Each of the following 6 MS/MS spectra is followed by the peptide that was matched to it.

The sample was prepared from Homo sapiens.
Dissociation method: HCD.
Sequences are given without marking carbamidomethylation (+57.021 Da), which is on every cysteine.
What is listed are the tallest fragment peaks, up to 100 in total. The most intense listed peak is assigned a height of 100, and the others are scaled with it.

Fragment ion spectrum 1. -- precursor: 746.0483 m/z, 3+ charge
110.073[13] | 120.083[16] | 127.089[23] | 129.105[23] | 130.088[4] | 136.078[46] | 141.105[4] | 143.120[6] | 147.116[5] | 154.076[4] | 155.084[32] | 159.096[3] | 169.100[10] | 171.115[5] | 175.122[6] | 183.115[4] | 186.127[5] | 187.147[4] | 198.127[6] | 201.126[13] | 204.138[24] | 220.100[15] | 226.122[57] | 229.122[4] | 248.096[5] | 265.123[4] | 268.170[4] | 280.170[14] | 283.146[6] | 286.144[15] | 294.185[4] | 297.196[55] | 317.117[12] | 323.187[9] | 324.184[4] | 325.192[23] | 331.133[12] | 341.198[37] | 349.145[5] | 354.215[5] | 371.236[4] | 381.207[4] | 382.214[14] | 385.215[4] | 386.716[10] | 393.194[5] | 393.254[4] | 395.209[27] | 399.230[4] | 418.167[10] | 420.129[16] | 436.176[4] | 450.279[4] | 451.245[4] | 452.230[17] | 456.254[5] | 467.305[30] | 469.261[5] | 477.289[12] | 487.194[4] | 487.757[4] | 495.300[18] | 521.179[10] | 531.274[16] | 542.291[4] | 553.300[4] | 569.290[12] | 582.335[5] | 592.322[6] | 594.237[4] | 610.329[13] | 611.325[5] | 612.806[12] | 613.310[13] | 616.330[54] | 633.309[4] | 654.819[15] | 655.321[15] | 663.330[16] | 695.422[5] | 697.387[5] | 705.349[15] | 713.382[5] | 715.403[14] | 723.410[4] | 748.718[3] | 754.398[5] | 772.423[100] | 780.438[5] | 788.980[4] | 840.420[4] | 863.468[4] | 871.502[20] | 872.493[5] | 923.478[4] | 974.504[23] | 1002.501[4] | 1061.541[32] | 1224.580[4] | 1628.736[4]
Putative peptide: IAIGIDLGTTYSCVGVFQHGK - 90%
Interpreted peaks: y7 = 772.42 | y5 = 616.33 | immonium Y = 136.08 | y3 = 341.20 | y2 = 204.14 | y1-H2O = 129.11 | y8 = 871.50 | y4-NH3 = 452.23 | immonium F = 120.08 | int GID = 286.14 | y6 = 715.40 | immonium H = 110.07 | y7++ = 386.72 | y3-H2O = 323.19 | y2-H2O = 186.13 | y4 = 469.26 | y1 = 147.12 | int IGID = 399.23 | y1-NH3 = 130.09

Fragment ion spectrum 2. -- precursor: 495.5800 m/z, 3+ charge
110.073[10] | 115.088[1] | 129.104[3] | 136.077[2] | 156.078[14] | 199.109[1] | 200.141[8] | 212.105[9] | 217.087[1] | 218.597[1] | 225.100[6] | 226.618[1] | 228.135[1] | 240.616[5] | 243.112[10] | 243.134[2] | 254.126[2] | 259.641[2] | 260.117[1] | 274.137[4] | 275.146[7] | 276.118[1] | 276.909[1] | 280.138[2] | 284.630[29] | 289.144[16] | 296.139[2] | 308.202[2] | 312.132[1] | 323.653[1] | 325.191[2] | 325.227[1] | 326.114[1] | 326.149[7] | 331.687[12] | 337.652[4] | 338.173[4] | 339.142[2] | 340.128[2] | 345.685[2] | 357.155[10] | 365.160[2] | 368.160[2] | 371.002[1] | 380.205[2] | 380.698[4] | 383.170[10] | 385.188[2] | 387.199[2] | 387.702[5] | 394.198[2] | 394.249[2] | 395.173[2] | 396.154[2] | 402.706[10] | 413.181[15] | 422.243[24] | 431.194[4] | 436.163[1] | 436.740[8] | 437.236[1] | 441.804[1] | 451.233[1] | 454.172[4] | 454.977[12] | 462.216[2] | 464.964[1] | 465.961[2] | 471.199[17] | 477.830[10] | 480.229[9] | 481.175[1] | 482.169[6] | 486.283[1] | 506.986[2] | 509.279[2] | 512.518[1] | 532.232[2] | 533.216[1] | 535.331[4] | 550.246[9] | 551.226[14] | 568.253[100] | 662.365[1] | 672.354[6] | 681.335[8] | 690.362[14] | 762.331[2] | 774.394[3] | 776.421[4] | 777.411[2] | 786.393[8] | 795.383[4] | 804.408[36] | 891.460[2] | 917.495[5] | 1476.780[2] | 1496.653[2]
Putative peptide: ASHSPPLNLPNNSH - 90%
Interpreted peaks: y5 = 568.25 | b8 = 804.41 | y5++ = 284.63 | int PPLN = 422.24 | y4 = 471.20 | b6++ = 289.14 | int PNNS = 413.18 | y5-NH3 = 551.23 | b7 = 690.36 | y1 = 156.08 | b4 = 383.17 | immonium H = 110.07 | y3 = 357.16 | b8++ = 402.71 | y2 = 243.11 | b5 = 480.23 | y5-H2O = 550.25 | int PN = 212.11 | int LN-CO = 200.14 | y6 = 681.34 | b8-H2O = 786.39 | int PNN = 326.15 | y2-H2O = 225.10 | b7-H2O = 672.35 | b5++ = 240.62 | b9 = 917.50 | y4-NH3 = 454.17 | y7 = 795.38 | int PPLNL = 535.33 | b5-H2O = 462.22 | b6-H2O++ = 280.14 | y3-NH3 = 340.13 | b8-NH3++ = 394.20 | b3 = 296.14 | int PLN = 325.19 | b4-H2O = 365.16 | y3-H2O = 339.14 | b7++ = 345.69 | int PPL = 308.20 | int LN = 228.14 | a7 = 662.37 | y5-NH3++ = 276.12 | int SHS = 312.13

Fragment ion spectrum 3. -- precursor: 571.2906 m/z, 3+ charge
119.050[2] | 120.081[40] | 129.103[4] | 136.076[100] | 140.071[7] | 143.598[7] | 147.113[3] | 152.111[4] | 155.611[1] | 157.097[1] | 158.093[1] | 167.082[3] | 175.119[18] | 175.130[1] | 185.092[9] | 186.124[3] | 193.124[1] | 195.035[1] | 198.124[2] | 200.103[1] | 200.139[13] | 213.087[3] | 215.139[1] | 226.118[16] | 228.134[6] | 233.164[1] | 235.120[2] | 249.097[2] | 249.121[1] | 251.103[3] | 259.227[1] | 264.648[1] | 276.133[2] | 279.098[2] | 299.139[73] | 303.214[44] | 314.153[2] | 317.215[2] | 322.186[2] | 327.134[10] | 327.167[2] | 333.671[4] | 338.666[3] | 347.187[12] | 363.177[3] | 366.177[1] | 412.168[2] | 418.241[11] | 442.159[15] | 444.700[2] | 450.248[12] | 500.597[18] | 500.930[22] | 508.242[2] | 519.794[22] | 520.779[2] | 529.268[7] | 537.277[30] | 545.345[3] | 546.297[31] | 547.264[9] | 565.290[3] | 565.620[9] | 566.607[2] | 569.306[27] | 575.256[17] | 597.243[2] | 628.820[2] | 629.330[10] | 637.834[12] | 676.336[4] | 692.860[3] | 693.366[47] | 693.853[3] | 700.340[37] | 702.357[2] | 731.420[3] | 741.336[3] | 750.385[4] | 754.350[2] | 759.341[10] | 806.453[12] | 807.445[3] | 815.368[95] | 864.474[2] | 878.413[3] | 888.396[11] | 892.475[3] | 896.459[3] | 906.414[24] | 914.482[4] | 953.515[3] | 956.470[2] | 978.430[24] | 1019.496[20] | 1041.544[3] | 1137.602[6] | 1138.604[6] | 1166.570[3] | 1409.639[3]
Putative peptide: (pyro)-QTPQHPSFLFQDKR - 99%
Interpreted peaks: y5 = 693.37 | y2 = 303.21 | immonium F = 120.08 | y4 = 546.30 | y9++ = 569.31 | b8 = 906.41 | y12+++ isotope = 500.93 | b9 = 1019.50 | y1 = 175.12 | y12+++ = 500.60 | b5 = 575.26 | int PQ = 226.12 | y5++ = 347.19 | y6 = 806.45 | y10++ = 637.83 | y3 = 418.24 | b8-H2O = 888.40 | b7 = 759.34 | a2 = 185.09 | a5 = 547.26 | y2-NH3++ = 143.60 | y4-NH3 = 529.27 | y9 isotope = 1138.60 | y9 = 1137.60 | y5-NH3 = 676.34 | y2++ = 152.11 | y12++ = 750.39 | b2 = 213.09 | b10 = 1166.57 | b12 = 1409.64 | b7-H2O = 741.34 | a8 = 878.41 | y7 = 953.52 | precursor-H2O+++ = 565.29 | y11-H2O++ = 692.86 | int PQH = 363.18 | int HP = 235.12 | y8++ = 520.78 | int PQ-CO = 198.12 | int TPQ = 327.17 | int FQ = 276.13 | b8-H2O++ = 444.70 | y1-NH3 = 158.09 | y4-H2O++ = 264.65

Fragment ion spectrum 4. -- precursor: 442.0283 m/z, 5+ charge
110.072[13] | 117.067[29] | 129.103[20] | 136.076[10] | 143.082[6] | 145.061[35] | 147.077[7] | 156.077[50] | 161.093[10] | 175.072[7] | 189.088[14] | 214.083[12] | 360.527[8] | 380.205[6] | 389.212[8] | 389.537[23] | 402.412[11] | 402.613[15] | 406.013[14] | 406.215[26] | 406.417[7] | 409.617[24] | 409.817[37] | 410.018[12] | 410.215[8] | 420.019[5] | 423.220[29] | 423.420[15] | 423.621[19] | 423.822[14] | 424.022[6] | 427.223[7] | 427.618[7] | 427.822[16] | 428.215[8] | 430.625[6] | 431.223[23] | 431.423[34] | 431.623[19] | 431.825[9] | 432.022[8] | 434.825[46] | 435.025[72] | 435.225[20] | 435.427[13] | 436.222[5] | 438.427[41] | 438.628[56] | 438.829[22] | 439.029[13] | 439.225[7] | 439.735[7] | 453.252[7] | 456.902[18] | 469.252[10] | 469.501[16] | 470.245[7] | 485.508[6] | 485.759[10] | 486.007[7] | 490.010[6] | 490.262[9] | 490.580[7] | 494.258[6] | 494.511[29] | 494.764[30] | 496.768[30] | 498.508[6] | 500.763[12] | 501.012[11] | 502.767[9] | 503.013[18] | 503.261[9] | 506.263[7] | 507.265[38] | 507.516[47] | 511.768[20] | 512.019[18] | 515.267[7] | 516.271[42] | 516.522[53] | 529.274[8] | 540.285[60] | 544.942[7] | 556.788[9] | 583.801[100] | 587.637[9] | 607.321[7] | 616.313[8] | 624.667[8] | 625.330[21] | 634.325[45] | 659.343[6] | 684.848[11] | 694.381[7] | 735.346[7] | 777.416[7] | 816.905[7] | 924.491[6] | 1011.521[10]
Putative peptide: GSSTIKYTTTSSSSRKSYKH - 99%
Interpreted peaks: y10++ = 583.80 | y9++ = 540.29 | precursor-NH3^5 = 438.63 | y1 = 156.08 | y11++ = 634.33 | precursor-H2O^5 = 438.43 | b2 = 145.06 | y8++ = 496.77 | y11+++ = 423.22 | a2 = 117.07 | y10+++ = 389.54 | precursor-NH3^5 isotope = 438.83 | y16+++ = 625.33 | b10-H2O++ = 511.77 | y12+++ = 456.90 | precursor-NH3^5 2nd isotope = 439.03 | immonium H = 110.07 | b3-H2O = 214.08 | y12++ = 684.85 | immonium Y = 136.08 | y15+++ = 587.64 | y9+++ = 360.53 | b5-H2O = 428.22 | b9++ = 470.25 | y14+++ = 544.94 | y7++ = 453.25 | y14++ = 816.91 | y13+++ = 490.58 | y19^5 = 430.63

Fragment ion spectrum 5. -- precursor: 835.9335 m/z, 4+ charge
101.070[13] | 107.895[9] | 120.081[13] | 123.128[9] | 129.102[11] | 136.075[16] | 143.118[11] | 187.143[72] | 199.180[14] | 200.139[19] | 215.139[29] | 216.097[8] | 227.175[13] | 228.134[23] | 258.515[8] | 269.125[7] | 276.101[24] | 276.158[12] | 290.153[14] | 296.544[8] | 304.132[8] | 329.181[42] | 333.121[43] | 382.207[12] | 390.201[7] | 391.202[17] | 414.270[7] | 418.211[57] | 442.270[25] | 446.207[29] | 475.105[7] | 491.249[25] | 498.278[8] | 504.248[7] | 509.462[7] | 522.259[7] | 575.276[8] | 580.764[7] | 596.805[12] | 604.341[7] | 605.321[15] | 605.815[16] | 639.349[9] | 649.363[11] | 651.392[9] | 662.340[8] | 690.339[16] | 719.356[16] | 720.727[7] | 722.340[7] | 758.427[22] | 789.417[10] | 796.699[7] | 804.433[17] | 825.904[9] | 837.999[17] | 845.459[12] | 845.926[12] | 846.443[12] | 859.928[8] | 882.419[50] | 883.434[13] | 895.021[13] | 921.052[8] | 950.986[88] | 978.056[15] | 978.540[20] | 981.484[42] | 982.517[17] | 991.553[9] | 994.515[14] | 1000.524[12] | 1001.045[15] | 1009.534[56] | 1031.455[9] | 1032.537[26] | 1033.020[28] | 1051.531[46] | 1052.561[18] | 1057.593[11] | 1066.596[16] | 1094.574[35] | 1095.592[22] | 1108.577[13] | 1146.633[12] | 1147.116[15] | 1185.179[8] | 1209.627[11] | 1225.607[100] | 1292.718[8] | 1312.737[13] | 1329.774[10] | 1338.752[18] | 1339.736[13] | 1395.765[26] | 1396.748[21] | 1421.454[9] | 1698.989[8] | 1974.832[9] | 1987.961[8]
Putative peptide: QERFRTITTAYYRGAMGIMLVYDITNEK - 90%
Interpreted peaks: y10 = 1225.61 | y7 = 882.42 | y8 = 981.48 | y9 = 1094.57 | y4 = 491.25 | y6 = 719.36 | immonium Y = 136.08 | immonium F = 120.08 | a1 = 101.07 | y2 = 276.16 | y1-H2O = 129.10 | y3 = 390.20 | y5 = 604.34

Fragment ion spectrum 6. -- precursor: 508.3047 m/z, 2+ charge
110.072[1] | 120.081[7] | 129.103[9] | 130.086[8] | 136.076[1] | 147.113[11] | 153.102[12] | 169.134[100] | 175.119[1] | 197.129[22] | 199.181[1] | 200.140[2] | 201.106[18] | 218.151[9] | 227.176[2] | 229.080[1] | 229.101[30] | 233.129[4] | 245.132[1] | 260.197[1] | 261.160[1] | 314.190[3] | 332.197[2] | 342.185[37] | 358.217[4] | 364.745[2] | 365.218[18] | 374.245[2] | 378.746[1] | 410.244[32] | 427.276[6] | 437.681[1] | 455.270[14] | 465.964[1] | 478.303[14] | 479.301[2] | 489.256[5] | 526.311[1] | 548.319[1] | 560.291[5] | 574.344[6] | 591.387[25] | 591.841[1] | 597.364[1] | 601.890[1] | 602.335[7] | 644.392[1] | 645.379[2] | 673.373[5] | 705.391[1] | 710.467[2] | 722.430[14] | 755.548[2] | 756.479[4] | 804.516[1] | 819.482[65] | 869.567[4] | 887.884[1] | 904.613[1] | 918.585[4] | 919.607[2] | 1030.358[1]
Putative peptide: PVPMIIFAK - 99%
Interpreted peaks: a2 = 169.13 | y7 = 819.48 | int PMI = 342.19 | y7++ = 410.24 | int PM = 229.10 | y5 = 591.39 | b2 = 197.13 | y3 = 365.22 | int PM-CO = 201.11 | int PMII = 455.27 | y4 = 478.30 | y6 = 722.43 | y1 = 147.11 | y1-H2O = 129.10 | y2 = 218.15 | y1-NH3 = 130.09 | immonium F = 120.08 | int PMIIF = 602.34 | int PMIIFA = 673.37 | int MII = 358.22 | int IIF = 374.25 | int II = 227.18 | int IFA = 332.20 | y2-H2O = 200.14 | int IF = 261.16 | int MI = 245.13 | int II-CO = 199.18